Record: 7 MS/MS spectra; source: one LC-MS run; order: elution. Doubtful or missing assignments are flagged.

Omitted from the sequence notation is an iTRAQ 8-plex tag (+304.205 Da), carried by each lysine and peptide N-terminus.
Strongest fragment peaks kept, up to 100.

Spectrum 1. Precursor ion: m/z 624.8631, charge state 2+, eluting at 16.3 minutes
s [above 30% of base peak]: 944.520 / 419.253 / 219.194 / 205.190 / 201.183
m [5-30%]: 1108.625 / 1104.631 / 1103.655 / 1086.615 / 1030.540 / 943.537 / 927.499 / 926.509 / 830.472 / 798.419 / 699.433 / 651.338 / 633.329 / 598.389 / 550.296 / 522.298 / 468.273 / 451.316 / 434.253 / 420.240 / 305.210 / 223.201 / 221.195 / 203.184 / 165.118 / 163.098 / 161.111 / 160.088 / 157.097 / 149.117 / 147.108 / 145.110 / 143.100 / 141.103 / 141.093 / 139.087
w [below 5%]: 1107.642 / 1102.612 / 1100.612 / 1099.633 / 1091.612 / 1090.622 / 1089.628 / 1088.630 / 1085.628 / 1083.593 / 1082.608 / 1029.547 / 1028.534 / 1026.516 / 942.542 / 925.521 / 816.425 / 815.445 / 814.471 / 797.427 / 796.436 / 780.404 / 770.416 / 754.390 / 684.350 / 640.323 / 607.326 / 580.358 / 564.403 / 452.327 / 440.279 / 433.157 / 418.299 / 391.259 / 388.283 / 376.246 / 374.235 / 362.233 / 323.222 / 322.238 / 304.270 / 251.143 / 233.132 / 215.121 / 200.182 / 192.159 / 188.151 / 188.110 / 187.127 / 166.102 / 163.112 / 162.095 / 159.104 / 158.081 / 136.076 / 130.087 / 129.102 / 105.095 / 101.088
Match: not identified

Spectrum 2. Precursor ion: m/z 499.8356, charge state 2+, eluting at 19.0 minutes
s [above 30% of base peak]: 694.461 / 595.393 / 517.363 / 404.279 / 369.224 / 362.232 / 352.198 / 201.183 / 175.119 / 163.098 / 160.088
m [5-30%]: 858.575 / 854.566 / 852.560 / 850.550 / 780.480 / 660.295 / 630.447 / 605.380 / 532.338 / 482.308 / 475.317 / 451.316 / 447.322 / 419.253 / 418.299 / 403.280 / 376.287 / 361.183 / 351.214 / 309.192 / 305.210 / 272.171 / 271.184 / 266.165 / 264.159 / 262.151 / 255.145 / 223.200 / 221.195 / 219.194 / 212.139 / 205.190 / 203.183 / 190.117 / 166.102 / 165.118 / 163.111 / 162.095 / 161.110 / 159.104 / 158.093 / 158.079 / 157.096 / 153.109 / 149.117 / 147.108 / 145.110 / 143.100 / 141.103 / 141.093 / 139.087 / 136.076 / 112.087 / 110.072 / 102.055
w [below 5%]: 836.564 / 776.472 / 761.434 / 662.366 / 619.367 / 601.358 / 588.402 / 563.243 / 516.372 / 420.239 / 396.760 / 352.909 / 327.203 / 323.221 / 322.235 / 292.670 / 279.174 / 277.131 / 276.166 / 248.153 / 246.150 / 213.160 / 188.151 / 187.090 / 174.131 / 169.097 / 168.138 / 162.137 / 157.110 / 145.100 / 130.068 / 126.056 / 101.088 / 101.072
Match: no peptide assigned

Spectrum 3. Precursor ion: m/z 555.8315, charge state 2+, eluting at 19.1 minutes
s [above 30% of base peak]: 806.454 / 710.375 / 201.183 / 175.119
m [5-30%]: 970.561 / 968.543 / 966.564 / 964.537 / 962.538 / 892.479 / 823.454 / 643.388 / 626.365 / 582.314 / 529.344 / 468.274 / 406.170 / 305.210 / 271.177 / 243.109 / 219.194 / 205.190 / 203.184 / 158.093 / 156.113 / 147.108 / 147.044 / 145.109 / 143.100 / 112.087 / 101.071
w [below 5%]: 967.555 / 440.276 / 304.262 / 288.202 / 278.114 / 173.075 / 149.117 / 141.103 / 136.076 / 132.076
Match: no reliable match

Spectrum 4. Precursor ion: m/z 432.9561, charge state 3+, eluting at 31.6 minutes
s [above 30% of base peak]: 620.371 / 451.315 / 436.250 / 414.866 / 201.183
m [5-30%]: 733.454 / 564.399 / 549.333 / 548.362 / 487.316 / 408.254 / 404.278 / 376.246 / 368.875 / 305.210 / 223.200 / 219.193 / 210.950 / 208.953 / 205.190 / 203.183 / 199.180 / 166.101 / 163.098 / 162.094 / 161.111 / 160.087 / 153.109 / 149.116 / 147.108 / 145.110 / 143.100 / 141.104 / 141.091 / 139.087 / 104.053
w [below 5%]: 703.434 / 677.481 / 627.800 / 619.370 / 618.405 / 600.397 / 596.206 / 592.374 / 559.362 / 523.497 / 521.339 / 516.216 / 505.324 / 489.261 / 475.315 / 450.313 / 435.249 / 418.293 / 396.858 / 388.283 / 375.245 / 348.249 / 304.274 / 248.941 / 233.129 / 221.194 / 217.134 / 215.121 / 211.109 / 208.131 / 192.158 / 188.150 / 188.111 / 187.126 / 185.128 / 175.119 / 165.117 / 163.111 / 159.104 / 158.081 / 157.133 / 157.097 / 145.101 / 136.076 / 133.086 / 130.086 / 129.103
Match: no confident match

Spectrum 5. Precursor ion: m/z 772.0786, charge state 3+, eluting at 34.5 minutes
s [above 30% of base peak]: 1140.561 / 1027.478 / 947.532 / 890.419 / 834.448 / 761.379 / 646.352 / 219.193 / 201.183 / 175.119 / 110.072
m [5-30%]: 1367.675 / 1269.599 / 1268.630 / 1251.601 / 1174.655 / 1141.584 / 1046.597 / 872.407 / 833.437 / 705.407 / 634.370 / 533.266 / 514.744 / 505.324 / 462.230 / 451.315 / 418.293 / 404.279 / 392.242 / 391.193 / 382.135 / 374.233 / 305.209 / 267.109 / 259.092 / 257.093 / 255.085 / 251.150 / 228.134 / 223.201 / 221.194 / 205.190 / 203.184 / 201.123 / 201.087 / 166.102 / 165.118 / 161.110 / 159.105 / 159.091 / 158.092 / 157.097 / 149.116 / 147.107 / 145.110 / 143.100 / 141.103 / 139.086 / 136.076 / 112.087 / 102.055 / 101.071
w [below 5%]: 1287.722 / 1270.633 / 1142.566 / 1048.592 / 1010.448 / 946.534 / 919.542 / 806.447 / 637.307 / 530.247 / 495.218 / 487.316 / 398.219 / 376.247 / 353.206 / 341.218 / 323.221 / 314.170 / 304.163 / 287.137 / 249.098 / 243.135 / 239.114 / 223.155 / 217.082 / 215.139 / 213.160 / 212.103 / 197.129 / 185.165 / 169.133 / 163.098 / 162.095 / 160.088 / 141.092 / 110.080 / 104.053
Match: unidentified

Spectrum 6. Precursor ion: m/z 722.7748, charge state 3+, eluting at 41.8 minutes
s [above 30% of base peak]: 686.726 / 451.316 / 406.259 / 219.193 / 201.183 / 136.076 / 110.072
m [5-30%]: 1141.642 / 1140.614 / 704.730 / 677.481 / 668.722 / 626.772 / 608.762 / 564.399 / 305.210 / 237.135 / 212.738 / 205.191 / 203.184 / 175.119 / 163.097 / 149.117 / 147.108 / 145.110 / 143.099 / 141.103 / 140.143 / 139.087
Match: TPVDYFLLHVLLK
Confidence: 80%
Other candidates: something unlisted [20%]
Annotated peaks:
110.072	Imm-H
136.076	Imm-Y
305.210	intact tag
406.259	b1
451.316	y1
564.399	y2
677.481	y3
1140.614	b7

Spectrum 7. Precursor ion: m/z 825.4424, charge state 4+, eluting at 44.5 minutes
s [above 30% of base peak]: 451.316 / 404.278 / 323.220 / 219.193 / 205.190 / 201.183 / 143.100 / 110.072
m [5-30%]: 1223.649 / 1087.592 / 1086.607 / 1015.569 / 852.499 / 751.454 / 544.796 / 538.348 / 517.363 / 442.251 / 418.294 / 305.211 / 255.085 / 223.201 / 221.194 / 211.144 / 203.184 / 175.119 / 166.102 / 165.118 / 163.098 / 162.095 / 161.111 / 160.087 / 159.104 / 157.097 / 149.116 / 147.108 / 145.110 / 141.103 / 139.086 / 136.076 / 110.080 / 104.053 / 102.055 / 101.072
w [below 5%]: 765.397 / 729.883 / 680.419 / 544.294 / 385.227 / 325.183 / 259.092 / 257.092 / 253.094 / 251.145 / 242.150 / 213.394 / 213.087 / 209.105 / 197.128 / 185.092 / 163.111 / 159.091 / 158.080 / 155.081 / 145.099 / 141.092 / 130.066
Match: no reliable match

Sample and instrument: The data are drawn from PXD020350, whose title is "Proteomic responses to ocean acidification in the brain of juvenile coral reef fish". This sample is of Acanthochromis polyacanthus origin. Conditions of this sample: material: whole brain; time: juvenile, 5 weeks old; extract: protein, tryptic peptides, SCX fractionated; mixed channels: control and elevated CO2 (short-term, long-term, inter-generational) for sensitive and tolerant parental phenotypes. Proteolysis: trypsin. The measurements were made on Q Exactive HF.